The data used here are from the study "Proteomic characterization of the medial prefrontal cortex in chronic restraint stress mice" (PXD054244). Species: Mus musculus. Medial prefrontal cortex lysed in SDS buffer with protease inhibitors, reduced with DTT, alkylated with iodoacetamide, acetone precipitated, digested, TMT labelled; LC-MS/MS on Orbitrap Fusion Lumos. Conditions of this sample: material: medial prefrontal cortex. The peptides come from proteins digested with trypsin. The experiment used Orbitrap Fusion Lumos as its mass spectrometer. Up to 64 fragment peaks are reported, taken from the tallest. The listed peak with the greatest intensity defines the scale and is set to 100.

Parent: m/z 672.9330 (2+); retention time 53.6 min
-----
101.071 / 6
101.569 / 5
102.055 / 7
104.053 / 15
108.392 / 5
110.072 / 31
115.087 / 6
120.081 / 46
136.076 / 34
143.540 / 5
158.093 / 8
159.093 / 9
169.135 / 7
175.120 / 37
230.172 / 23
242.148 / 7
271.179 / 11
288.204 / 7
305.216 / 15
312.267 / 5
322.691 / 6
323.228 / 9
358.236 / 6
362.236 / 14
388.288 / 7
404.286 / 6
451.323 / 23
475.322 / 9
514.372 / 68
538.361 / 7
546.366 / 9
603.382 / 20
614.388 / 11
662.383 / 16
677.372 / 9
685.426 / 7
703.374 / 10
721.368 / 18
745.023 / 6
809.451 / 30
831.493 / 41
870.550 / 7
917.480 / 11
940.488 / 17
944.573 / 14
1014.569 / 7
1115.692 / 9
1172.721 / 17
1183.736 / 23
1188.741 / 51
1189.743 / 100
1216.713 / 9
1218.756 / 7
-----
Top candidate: (tmtpro)-GLAGIDLILR
Probability: 0.99
Modified residues: a TMTpro tag on the N-terminus; Cleavages seen: 8 of 9; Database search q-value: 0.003; Source protein: Polypeptide N-acetylgalactosaminyltransferase 17 (Galnt17, Q7TT15); Protein's organism: Mus musculus; Neutral mass: 1343.851 Da; Residues the ladder does not order: I5-D6
Labelled peaks:
514.372 → y4+
831.493 → b6+
175.120 → y1+
603.382 → b4+
305.216 → tag ion
944.573 → b7+
362.236 → b1+
271.179 → y2-NH3+
475.322 → b2+
546.366 → b3+
158.093 → y1-NH3+
288.204 → y2+
870.550 → y8+
Probably mixed in: (tmtpro)-GVNSFMVYMAYK(tmtpro) (3+, m/z 673.37): y1+ 451.323, y2+ 614.388, b4+ 662.383, y3+ 685.426, b5+ 809.451, b6+ 940.488